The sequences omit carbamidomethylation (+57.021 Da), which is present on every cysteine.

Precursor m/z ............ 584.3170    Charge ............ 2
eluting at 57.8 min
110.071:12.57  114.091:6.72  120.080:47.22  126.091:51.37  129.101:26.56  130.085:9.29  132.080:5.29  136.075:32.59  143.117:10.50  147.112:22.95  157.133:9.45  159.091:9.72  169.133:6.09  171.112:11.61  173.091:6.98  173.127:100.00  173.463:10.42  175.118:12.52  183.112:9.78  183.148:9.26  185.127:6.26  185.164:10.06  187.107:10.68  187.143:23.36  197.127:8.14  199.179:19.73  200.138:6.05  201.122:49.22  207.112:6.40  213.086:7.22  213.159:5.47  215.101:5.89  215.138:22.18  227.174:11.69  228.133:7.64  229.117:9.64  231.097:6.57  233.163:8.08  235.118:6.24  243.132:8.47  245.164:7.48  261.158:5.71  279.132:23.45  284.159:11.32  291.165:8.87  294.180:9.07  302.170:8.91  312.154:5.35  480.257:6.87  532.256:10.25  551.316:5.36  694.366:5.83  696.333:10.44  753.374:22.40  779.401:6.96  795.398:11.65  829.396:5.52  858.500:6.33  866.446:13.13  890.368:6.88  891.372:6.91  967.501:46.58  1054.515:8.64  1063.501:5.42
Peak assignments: 147.112 y1, 291.165 y3, 551.316 y5, 753.374 y7, 967.501 y9, 201.122 b2, 302.170 b3, 129.101 y1-H2O, 130.085 y1-NH3, 183.112 b2-H2O, 284.159 b3-H2O, 173.127 a2, 120.080 imm(F)
Best match: TVTLSDFLGSK
Posterior probability: 0.99
Not ruled out: none in contention
Elemental formula: C52H86N12O18
Precursor error: +1.0 ppm
Order not shown by the fragments: T1-V2, S5-D6, F7-L8, G9-S10

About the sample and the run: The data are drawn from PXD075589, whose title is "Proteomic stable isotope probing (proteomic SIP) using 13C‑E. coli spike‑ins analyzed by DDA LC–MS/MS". Fecal and culture pellets lysed in SDS/DTT with sonication, TCA/acetone precipitation, urea resolubilisation, iodoacetamide alkylation, FASP trypsin digestion, desalting; spike-in mixes analysed by nanoLC-MS/MS (XSelect CSH C18) on Orbitrap Fusion in DDA mode. Conditions of this sample: organism: mouse gut microbiome with Escherichia coli spike-in; material: feces peptides spiked with E. coli peptides; treatment: 13C-labeled E. coli peptide spike-in; dose: 50 atom% 13C. The digesting enzyme was trypsin. The instrument was Orbitrap Fusion, and the fragmentation method was HCD.